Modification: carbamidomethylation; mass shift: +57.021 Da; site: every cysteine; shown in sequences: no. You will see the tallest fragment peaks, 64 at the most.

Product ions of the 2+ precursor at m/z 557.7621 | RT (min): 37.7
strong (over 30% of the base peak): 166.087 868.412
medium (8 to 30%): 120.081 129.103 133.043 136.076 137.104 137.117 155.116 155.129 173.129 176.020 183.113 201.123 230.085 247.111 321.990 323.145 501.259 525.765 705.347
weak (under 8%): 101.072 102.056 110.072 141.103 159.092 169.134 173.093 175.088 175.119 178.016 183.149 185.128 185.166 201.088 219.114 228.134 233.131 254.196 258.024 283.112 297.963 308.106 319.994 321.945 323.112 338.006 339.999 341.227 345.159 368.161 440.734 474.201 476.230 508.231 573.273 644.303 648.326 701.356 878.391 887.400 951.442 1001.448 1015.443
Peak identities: 120.08 [F immonium]; 133.04 [C(cam) immonium]; 136.08 [Y immonium]; 137.12 [y1-H2O]; 155.13 [y1]; 183.11 [b2-CH4SO]; 219.11 [a2]; 247.11 [b2]; 254.20 [y2]; 341.23 [y3]; 368.16 [int YGF]; 476.23 [y8-CH4SO 2+]; 501.26 [y4]; 508.23 [y8 2+]; 525.77 [parent-CH4SO 2+]; 648.33 [y5]; 705.35 [y6]; 868.41 [y7]; 951.44 [y8-CH4SO]; 1015.44 [y8]
Proposed sequence: VM[Oxidation]YGFCSVK[Label:13C(6)15N(2)]
Reliability: 99%
Mods: oxidation on M2 and a heavy SILAC label on K9
Explained intensity: 41%
Bonds covered: 8 of 8
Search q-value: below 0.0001
Source protein: Drebrin (DBN1, Q16643)
Location: 63-71
Observed mass: 1113.510 Da

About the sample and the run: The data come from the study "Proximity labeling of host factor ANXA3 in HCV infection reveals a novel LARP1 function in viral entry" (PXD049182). SILAC-labeled Huh7.5 cells, biotin labeling, streptavidin pull-down of mixed light/heavy lysates, SDS-PAGE and in-gel trypsin digestion; nanoAcquity C18 60 min gradient, Q Exactive DDA top15 HCD. The sample: organism: Homo sapiens; hepatitis C virus; strain: Huh7.5; material: cell lysate streptavidin pull-down; extract: biotinylated proteins, streptavidin enrichment, in-gel trypsin digest. Protease: trypsin. The peptide ions were fragmented by HCD; the mass spectrometer was Q Exactive.